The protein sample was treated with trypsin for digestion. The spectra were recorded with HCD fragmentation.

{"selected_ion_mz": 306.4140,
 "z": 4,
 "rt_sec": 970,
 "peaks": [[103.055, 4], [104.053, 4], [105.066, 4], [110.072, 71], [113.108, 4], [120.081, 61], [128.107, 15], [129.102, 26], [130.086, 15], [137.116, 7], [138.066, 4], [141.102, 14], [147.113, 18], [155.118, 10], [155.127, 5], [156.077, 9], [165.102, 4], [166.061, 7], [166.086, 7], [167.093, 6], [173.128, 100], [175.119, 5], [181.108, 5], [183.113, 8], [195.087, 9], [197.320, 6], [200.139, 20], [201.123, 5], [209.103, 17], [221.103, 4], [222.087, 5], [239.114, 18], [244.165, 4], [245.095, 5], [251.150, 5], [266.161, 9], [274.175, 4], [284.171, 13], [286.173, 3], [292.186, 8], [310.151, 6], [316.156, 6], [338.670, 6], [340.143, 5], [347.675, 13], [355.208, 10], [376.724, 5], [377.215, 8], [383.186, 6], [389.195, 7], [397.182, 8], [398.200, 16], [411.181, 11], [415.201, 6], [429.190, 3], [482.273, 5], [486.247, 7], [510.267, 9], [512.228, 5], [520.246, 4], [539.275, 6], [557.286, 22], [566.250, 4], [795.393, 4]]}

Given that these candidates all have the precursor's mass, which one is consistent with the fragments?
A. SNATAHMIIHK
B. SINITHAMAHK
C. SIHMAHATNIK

Pick B, SINITHAMAHK.

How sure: 99%
Fragment assignments:
imm. M	104.053
imm. H	110.072
y1-H2O	129.102
y1-NH3	130.086
y1	147.113
a2	173.128
int. HA-CO	181.108
b2-H2O	183.113
b2	201.123
int. HA	209.103
int. TH-H2O	221.103
int. TH	239.114
y2-H2O	266.161
y2	284.171
int. THA	310.151
int. HAM	340.143
y6^2	347.675
y3	355.208
y7-H2O^2	389.195
y7^2	398.200
int. HAMA	411.181
y4	486.247
y5	557.286
y7	795.393